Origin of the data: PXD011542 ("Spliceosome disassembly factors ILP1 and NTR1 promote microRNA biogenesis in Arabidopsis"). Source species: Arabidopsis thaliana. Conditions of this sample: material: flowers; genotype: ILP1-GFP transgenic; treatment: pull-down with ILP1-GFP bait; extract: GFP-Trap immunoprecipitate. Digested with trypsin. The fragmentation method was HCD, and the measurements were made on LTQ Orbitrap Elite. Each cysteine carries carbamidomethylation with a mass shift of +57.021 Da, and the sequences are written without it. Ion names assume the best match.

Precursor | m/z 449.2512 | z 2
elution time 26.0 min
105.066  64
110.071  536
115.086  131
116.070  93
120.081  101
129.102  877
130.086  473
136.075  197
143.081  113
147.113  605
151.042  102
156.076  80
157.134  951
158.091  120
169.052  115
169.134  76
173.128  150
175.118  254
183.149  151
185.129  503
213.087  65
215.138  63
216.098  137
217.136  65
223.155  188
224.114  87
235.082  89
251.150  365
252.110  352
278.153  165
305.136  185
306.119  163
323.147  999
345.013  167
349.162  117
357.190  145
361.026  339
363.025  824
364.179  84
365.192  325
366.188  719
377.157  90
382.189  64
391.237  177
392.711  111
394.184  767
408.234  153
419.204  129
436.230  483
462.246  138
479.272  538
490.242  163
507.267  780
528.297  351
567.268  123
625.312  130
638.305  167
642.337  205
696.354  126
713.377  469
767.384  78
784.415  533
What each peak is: 147.113: y1; 278.153: y2; 391.237: y3; 528.297: y4; 642.337: y5; 713.377: y6; 357.190: y6++; 784.415: y7; 392.711: y7++; 185.129: b2; 507.267: b5; 129.102: y1-H2O; 130.086: y1-NH3; 625.312: y5-NH3; 696.354: y6-NH3; 767.384: y7-NH3; 490.242: b5-NH3; 157.134: a2; 479.272: a5; 323.147: internal ANH; 365.192: internal NHL; 382.189: internal HLM; 394.184: internal AANH; 436.230: internal ANHL; 110.071: H immonium
Sequence: IAANHLMK, probability 0.99
PTMs: none | Chemical formula: C39H68N12O10S | Theoretical neutral mass: 896.4902 Da | Mass error: -2.6 ppm | Matched intensity: 62% | Bond coverage: 7 of 7 | Measured neutral mass: 896.488 Da